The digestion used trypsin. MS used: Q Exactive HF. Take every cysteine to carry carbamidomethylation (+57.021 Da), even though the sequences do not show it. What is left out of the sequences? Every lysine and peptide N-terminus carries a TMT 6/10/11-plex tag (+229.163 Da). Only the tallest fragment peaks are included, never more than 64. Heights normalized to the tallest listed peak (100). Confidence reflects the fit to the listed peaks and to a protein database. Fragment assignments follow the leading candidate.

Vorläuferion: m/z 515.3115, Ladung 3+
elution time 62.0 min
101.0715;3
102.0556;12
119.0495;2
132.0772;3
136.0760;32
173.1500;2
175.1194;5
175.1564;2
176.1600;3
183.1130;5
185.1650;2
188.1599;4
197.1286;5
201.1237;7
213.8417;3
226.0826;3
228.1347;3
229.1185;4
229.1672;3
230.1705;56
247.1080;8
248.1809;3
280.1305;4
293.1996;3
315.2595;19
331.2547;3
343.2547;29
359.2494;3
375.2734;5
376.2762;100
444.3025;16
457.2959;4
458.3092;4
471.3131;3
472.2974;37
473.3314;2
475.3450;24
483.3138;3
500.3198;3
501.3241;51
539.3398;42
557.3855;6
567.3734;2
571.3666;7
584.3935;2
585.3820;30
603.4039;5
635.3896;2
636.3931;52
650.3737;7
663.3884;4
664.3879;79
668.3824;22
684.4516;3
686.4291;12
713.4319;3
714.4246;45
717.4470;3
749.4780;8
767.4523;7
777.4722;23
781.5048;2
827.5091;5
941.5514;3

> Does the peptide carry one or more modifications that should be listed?
Nope.

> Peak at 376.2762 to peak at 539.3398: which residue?
A gap of 163.0636 fits tyrosine (Y), residue mass 163.0633.

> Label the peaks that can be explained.
376.28 [y1] | 539.34 [y2] | 668.38 [y3] | 767.45 [y4] | 343.25 [b1] | 444.30 [b2] | 501.32 [b3] | 664.39 [b4] | 777.47 [b5] | 359.25 [y1-NH3] | 650.37 [y3-H2O] | 483.31 [b3-H2O] | 315.26 [a1] | 473.33 [a3] | 636.39 [a4] | 749.48 [a5] | 201.12 [internal-VE-CO] | 229.12 [internal-VE] | 102.06 [E immonium] | 136.08 [Y immonium] | 230.17 [intact tag]

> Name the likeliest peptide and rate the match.
ITGYIVEYK (prob. 99%)